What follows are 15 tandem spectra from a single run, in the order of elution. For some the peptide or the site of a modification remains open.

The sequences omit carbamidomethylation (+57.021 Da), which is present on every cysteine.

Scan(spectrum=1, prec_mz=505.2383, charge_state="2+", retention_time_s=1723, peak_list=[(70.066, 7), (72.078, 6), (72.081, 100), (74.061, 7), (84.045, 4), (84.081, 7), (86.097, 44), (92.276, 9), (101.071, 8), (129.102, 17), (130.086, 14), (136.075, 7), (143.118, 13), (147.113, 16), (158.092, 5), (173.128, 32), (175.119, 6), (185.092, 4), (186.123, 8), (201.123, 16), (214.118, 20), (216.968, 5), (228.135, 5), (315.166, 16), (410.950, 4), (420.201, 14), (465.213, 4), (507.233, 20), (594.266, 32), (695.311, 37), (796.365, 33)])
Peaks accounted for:
- y1, 175.12
- y4, 420.20
- y5, 507.23
- y6, 594.27
- y7, 695.31
- y8, 796.37
- b3, 214.12
- b4, 315.17
- y1-NH3, 158.09
- a3, 186.12
- VT-CO internal, 173.13
- VT internal, 201.12
- imm(V), 72.08
- imm(T), 74.06
Peptide matches:
1. GGVTTSSGGMR | 0.99
PTMs: none
Matched intensity: 67%
Measured neutral mass: 1008.462 Da
Order not shown by the fragments: G1-V3, G8-M10

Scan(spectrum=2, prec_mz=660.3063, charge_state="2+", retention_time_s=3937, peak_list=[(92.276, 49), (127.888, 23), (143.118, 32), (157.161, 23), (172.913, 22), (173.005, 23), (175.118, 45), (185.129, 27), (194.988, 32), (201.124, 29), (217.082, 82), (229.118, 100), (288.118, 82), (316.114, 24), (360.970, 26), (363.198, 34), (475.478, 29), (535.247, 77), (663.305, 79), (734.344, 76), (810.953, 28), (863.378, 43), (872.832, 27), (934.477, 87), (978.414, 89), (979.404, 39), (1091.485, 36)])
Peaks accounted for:
- y1, 175.12
- y3, 363.20
- y5, 535.25
- y6, 663.31
- y7, 734.34
- y8, 863.38
- y9, 978.41
- y10, 1091.49
- b2, 229.12
- a2, 201.12
- DEA internal, 316.11
Peptide matches:
1. LDLDEAQGDSTR | 0.99
PTMs: none
Matched intensity: 50%
Measured neutral mass: 1318.598 Da
Order not shown by the fragments: L1-D2, G8-D9, S10-T11

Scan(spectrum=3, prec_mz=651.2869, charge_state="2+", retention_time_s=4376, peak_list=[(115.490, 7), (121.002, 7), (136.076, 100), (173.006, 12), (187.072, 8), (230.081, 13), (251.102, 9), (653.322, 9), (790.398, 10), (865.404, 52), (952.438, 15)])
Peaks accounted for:
- y5, 653.32
- y7, 865.40
- y8, 952.44
- b2, 187.07
- YS internal, 251.10
- imm(Y), 136.08
Peptide matches:
1. ADYSPDSVEYR | 0.90
PTMs: none
Matched intensity: 80%
Measured neutral mass: 1300.559 Da
Order not shown by the fragments: A1-D2, P5-D6, S7-R11

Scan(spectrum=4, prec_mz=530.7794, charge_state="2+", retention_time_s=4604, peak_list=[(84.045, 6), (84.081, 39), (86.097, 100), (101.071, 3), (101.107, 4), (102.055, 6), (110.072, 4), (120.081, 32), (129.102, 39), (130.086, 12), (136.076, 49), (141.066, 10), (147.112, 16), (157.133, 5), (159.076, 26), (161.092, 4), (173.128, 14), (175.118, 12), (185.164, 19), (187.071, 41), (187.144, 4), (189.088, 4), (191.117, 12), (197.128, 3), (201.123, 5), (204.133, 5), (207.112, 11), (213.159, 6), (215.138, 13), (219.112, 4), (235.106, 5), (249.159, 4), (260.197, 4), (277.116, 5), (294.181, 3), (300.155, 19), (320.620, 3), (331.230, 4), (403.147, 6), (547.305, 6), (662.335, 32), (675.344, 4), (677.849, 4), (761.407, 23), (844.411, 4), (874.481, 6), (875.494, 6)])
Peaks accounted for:
- y1, 147.11
- y2, 260.20
- y3, 331.23
- y5, 547.31
- y6, 662.34
- y7, 761.41
- y8, 874.48
- b2, 187.07
- b3, 300.16
- y1-H2O, 129.10
- y1-NH3, 130.09
- a2, 159.08
- LV-CO internal, 185.16
- LV internal, 213.16
- DSEA internal, 403.15
- imm(E-H2O), 84.05
- imm(K-NH3), 84.08
- imm(L/I), 86.10
- imm(K), 101.11
- imm(E), 102.06
Peptide matches:
1. GELVDSEALK | 0.99
PTMs: none
Matched intensity: 64%
Measured neutral mass: 1059.544 Da
Order not shown by the fragments: G1-E2, S6-E7

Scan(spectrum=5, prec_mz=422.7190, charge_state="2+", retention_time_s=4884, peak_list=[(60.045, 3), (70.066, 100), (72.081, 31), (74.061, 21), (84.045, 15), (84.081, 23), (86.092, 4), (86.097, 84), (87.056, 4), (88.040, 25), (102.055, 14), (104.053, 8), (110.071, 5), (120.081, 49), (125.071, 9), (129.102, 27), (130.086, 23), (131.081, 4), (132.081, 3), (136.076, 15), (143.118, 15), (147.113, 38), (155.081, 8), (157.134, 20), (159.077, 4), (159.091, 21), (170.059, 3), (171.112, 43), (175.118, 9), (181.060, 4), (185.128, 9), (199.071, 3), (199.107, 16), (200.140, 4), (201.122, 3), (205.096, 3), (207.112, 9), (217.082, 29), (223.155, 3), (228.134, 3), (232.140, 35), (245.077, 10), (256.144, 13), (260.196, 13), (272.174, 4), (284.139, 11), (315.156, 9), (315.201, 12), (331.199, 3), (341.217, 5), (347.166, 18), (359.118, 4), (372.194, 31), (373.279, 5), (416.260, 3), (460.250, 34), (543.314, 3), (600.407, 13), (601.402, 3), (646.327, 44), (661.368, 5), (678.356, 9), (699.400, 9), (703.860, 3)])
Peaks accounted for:
- y1, 175.12
- y2, 232.14
- y3, 347.17
- y4, 460.25
- y5, 646.33
- y6(2+), 372.19
- b2, 199.11
- y5-NH3(2+), 315.16
- a1, 74.06
- a2, 171.11
- PW-CO internal, 256.14
- PW internal, 284.14
- imm(P), 70.07
- imm(L/I), 86.10
- imm(D), 88.04
- imm(W), 159.09
Peptide matches:
1. TPWLDGR | 0.99
PTMs: none
Matched intensity: 51%
Measured neutral mass: 843.423 Da
Order not shown by the fragments: none

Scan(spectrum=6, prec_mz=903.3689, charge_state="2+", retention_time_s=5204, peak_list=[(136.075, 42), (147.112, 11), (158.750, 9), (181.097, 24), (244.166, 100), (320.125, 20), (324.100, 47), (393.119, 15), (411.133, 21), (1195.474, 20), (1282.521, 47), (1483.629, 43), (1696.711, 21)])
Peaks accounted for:
- y1, 147.11
- y2, 244.17
- y10, 1195.47
- y11, 1282.52
- b2, 324.10
- b3, 411.13
- b3-H2O, 393.12
- imm(Y), 136.08
Peptide matches:
1. YCSLSCGTCDQMVPK | 0.90
PTMs: only the fixed ones
Matched intensity: 72%
Measured neutral mass: 1804.723 Da
Order not shown by the fragments: Y1-C2, C6-V13

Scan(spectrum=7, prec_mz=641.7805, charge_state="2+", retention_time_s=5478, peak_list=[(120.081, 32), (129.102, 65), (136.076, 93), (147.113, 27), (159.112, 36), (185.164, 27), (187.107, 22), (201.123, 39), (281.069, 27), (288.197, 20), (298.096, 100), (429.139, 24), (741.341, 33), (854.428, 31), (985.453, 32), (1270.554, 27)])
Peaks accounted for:
- y1, 147.11
- y7, 741.34
- y8, 854.43
- y9, 985.45
- b2, 298.10
- b3, 429.14
- y1-H2O, 129.10
- IS internal, 201.12
- imm(F), 120.08
Peptide matches:
1. CHMISASSFDK | 0.90
PTMs: only the fixed ones
Matched intensity: 60%
Measured neutral mass: 1281.546 Da
Order not shown by the fragments: C1-H2, S5-D10

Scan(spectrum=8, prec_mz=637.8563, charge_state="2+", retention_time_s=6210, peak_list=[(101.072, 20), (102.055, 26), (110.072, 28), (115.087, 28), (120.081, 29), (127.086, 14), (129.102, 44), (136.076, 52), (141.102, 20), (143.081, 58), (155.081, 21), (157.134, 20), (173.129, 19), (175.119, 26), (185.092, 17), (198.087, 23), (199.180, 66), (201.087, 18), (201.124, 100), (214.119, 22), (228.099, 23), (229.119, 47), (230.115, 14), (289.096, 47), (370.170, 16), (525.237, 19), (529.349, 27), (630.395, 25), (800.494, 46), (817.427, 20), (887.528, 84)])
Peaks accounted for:
- y1, 175.12
- y5, 529.35
- y6, 630.40
- y8, 800.49
- y9, 887.53
- b2, 143.08
- b3, 230.12
- b5-H2O, 370.17
- a2, 115.09
Peptide matches:
1. AASSASGLTGIALR | 0.99
PTMs: none
Matched intensity: 32%
Measured neutral mass: 1273.698 Da
Order not shown by the fragments: S4-A5, G7-L8, G10-L13

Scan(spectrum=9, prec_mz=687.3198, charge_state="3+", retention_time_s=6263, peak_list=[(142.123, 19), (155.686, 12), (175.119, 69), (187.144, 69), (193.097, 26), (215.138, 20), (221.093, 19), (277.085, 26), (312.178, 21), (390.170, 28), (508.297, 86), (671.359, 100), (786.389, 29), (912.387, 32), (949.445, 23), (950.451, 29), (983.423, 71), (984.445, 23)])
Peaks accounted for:
- y1, 175.12
- y2, 312.18
- y4, 508.30
- y5, 671.36
- y6, 786.39
- y7, 949.45
- b2, 215.14
- a2, 187.14
- GY-CO internal, 193.10
- GY internal, 221.09
Peptide matches:
1. LTGYEAGYQQYDYPVHR | 0.90
PTMs: none
Matched intensity: 66%
Measured neutral mass: 2058.938 Da
Order not shown by the fragments: L1-T2, G3-Q10, P14-V15

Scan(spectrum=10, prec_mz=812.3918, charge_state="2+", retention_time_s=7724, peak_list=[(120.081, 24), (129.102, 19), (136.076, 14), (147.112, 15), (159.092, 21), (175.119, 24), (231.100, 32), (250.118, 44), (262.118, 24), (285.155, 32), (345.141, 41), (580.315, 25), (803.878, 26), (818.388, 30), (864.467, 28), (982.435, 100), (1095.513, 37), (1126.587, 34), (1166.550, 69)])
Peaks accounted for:
- y1, 175.12
- y9, 982.44
- y10, 1095.51
- y11, 1166.55
- b2, 231.10
- b3, 345.14
- parent-NH3(2+), 803.88
- imm(F), 120.08
Peptide matches:
1. TENIALGCGTIGFDR | 0.90
PTMs: only the fixed ones
Matched intensity: 55%
Measured neutral mass: 1622.769 Da
Order not shown by the fragments: T1-E2, G7-D14

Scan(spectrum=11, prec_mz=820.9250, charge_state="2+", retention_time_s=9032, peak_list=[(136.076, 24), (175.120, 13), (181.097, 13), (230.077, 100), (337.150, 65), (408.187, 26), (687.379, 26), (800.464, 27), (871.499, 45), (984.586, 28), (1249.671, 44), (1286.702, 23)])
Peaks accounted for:
- y1, 175.12
- y6, 687.38
- y7, 800.46
- y8, 871.50
- y9, 984.59
- y12, 1286.70
- b3-H2O, 337.15
- b4-H2O, 408.19
Peptide matches:
1. EPQACALALGVIENR | 0.90
PTMs: only the fixed ones
Matched intensity: 58%
Measured neutral mass: 1639.835 Da
Order not shown by the fragments: E1-Q3, A4-A6, G10-N14

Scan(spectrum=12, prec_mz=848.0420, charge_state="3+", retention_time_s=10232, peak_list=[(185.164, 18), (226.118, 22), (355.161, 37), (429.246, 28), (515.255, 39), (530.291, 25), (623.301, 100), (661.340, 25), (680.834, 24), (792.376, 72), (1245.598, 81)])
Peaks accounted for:
- y5, 429.25
- y6, 530.29
- y7, 661.34
- y13, 1245.60
- y13(2+), 623.30
- b7, 792.38
- PGA internal, 226.12
- EPGA internal, 355.16
Peptide matches:
1. GICSNFLCDTEPGAEVMMTGPAGK | 0.60
2. another sequence or form | 0.40
Measured neutral mass: 2541.104 Da

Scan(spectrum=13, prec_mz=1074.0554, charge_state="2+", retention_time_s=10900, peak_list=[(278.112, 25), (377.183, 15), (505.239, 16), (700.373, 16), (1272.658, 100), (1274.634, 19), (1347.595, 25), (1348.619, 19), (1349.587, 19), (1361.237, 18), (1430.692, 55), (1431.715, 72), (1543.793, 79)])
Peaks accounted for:
- y11, 1272.66
- y13, 1430.69
- y14, 1543.79
- b2, 278.11
- b3, 377.18
- b4, 505.24
- b6-NH3, 700.37
Peptide matches:
1. YNVQVLGTPIESVINTEDR | 0.90
PTMs: none
Matched intensity: 64%
Measured neutral mass: 2146.096 Da
Order not shown by the fragments: Y1-N2, G7-T8, P9-R19

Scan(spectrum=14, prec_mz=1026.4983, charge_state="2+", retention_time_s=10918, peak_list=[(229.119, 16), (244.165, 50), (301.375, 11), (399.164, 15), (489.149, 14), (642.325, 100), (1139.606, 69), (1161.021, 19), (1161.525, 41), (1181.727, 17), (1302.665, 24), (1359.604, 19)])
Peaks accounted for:
- y2, 244.17
- y5, 642.33
- y10, 1139.61
- y11, 1302.67
- b2, 229.12
- PWD internal, 399.16
Peptide matches:
1. LDASAYEYPTISVPWDPK | 0.90
PTMs: none
Matched intensity: 70%
Measured neutral mass: 2050.982 Da
Order not shown by the fragments: L1-D2, A3-E7, P9-V13, P14-D16, P17-K18

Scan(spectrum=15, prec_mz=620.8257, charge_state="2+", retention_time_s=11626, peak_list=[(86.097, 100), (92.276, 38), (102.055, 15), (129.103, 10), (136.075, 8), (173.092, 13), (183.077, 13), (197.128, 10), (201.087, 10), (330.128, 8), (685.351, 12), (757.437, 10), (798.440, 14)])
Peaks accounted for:
- y5, 685.35
- y6, 798.44
- b2, 201.09
- b3, 330.13
- y1-H2O, 129.10
- b2-H2O, 183.08
- a1, 102.06
- a2, 173.09
- imm(L/I), 86.10
- imm(Y), 136.08
Peptide matches:
1. EAEIIDYFLK | 0.90
PTMs: none
Matched intensity: 78%
Measured neutral mass: 1239.637 Da
Order not shown by the fragments: E1-A2, D6-K10

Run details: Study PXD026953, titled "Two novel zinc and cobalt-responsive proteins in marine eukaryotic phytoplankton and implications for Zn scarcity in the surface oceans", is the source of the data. Cleavage enzyme: trypsin. The instrument was Q Exactive.